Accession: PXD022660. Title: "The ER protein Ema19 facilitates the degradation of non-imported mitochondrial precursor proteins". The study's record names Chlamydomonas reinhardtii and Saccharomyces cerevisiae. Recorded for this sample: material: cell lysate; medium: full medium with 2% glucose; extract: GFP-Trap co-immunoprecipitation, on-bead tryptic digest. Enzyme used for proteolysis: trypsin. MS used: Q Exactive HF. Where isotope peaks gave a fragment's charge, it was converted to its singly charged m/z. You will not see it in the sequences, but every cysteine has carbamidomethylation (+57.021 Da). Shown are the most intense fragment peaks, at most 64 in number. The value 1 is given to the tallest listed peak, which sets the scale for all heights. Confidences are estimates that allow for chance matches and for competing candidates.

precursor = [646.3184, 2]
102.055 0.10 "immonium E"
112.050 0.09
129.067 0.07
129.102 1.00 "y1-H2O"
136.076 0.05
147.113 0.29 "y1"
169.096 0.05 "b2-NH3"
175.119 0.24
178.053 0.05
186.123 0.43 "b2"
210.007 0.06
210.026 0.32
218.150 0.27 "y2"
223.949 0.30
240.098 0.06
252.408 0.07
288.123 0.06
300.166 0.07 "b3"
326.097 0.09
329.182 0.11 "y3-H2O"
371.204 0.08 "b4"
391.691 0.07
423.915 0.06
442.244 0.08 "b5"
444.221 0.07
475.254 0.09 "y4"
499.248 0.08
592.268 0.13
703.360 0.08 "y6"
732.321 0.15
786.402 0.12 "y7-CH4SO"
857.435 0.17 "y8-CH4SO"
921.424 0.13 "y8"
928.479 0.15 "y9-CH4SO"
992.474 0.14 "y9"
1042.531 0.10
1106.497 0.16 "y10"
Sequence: GKNAAM(+15.99)EVQEAK, high
Elemental formula: C52H90N16O20S
Calculated mass: 1290.6238 Da
Mass error: -1.2 ppm
Bond coverage: 8 of 11
Taxon: Saccharomyces cerevisiae
Order taken from the database: G1-K2, E7-V8, Q9-E10